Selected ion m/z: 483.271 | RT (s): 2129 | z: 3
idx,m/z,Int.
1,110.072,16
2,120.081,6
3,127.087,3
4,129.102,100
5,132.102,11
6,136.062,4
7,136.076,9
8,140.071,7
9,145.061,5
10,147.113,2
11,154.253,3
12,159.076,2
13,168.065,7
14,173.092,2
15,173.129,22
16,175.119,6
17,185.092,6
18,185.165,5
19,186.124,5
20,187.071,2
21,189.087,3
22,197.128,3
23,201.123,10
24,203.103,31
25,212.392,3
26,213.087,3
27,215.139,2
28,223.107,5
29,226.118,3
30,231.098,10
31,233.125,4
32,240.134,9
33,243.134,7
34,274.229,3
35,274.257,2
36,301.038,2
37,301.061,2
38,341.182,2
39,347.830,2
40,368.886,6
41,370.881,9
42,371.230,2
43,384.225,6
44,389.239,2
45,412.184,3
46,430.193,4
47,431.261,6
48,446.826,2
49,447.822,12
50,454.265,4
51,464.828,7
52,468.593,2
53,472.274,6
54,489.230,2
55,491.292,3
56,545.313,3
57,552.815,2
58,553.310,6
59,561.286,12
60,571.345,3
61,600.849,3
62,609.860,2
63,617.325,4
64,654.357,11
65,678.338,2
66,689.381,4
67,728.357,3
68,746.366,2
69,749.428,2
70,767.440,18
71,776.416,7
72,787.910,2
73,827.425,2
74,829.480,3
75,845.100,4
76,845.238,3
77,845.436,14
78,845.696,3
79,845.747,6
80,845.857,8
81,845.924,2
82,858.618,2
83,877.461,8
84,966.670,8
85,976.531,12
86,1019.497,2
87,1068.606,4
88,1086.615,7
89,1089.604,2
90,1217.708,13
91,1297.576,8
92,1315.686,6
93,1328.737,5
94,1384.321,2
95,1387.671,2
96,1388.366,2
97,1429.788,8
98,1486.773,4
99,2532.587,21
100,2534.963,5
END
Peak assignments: 132.102 y1+ +L; 389.239 y3+ +KE; 561.286 y5+ +GD; 689.381 y6+ +K; 776.416 y7+ +S; 877.461 y8+ +T; 976.531 y9+ +V; 1089.604 y10+ +L; 545.313 y10++; 1217.708 y11+ +K; 231.098 b2+ +TE; 472.274 b4+ +KL; 571.345 b5+ +V; 243.134 y2-H2O+; 371.230 y3-H2O+; 600.849 y11-NH3++; 1328.737 y12-H2O+; 213.087 b2-H2O+; 341.182 b3-H2O+; 454.265 b4-H2O+; 203.103 a2+; 430.193 int. GDKE
Sequence: TEKLVTSKGDKEL (0.99)
Modifications: none | Calculated mass: 1446.7930 Da | Intensity explained: 23% | Backbone bonds with an ion: 9 of 12 | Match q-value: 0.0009 | Species: Homo sapiens

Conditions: The sample was sourced from Homo sapiens. Wound fluid mixed with 8 M urea plus RapiGest, 30 kDa cut-off filtration, filtrate peptides analysed by C18 nanoLC-MS/MS on Orbitrap Fusion or Q Exactive HF-X, top-20 data-dependent acquisition, label free. The sample: material: wound fluid; method: Q Exactive HF-X, label free, data-dependent acquisition. The experiment did not involve protease digestion of the sample.